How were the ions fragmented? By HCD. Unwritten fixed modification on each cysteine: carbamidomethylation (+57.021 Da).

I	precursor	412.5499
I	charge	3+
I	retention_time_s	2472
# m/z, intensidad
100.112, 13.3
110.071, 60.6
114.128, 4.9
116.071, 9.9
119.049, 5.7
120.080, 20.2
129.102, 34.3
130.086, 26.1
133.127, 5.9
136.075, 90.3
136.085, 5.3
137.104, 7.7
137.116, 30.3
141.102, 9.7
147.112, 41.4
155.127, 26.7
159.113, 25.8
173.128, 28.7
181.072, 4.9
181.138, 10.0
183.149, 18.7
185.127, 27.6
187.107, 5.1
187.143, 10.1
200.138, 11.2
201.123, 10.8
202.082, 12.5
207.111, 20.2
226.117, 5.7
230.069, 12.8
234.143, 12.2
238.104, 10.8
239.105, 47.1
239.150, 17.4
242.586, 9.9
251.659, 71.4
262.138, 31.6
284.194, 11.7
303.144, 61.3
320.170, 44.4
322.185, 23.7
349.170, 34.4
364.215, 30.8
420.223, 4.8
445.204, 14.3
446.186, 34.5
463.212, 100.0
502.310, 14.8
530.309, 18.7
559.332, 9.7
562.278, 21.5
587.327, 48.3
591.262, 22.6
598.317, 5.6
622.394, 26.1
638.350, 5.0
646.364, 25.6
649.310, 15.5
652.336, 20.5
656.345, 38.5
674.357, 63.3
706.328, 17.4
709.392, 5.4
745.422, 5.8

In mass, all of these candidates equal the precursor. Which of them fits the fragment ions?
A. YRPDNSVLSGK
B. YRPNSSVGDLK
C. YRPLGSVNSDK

The answer is YRPLGSVNSDK, option C.

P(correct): 99%
Annotation:
147.11	y1
262.14	y2
349.17	y3
463.21	y4
562.28	y5
649.31	y6
706.33	y7
320.17	b2
530.31	b4
587.33	b5
674.36	b6
129.10	y1-H2O
130.09	y1-NH3
445.20	y4-H2O
446.19	y4-NH3
303.14	b2-NH3
656.35	b6-H2O
502.31	a4
559.33	a5
646.36	a6
159.11	internal-SV-CO
187.11	internal-SV
202.08	internal-NS
136.08	immonium Y